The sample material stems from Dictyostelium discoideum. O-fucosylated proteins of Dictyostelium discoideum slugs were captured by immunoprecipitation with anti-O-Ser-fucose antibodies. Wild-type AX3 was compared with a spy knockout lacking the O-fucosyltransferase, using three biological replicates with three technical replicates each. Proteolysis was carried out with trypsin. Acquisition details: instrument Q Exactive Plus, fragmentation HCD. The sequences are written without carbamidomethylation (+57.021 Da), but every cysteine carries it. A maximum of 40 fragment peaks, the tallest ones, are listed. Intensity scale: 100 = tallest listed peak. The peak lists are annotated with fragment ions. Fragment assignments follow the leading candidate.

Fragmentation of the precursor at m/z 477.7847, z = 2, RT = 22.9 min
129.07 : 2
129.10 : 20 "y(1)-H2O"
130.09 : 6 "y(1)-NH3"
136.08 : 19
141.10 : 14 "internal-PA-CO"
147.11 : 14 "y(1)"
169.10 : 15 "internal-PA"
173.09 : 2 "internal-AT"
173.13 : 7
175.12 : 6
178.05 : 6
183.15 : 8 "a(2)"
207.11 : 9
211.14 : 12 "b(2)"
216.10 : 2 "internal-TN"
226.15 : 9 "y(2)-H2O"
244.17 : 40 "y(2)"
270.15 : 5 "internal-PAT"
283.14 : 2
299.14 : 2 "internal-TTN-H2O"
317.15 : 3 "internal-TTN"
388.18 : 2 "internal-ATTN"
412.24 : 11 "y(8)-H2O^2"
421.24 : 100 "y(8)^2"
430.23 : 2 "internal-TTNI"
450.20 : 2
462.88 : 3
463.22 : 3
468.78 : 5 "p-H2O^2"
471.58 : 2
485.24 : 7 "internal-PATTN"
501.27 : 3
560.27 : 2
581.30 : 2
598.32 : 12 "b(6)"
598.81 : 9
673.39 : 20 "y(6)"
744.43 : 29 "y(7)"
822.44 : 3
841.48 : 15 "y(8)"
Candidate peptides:
1) IPATTNIPK (confidence 99%)
Precursor mass error: +0.3 ppm; From protein: Uncharacterized protein (DDB_G0267828, Q55G46); Species: Dictyostelium discoideum; Neutral mass: 953.555 Da; Residues whose order the peaks leave open: T4-N6